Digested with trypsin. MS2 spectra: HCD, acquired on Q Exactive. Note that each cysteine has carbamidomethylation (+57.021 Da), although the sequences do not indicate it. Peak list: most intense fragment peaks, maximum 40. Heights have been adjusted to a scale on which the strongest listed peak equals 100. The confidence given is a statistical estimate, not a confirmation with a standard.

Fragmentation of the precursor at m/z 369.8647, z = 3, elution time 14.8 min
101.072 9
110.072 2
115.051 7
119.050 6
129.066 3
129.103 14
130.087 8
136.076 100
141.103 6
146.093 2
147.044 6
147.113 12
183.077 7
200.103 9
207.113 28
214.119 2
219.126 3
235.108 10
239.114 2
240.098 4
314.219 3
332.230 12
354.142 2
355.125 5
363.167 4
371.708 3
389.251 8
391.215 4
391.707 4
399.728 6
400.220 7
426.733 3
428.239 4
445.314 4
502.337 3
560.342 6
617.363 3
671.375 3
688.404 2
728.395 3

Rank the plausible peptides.
1) YAQQDLK[+114.0429]K | 0.99

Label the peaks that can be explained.
m/z 136.076: imm Y
m/z 207.113: a(2)
m/z 129.103: y(1)-H2O
m/z 147.113: y(1)
m/z 235.108: b(2)
m/z 101.072: imm Q
m/z 200.103: int AQ
m/z 130.087: y(1)-NH3
m/z 389.251: y(2)
m/z 363.167: b(3)
m/z 428.239: y(6)-H2O++
m/z 617.363: y(4)
m/z 502.337: y(3)
m/z 728.395: y(5)-NH3

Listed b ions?
b2 and b3.

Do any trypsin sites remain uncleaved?
No site was missed.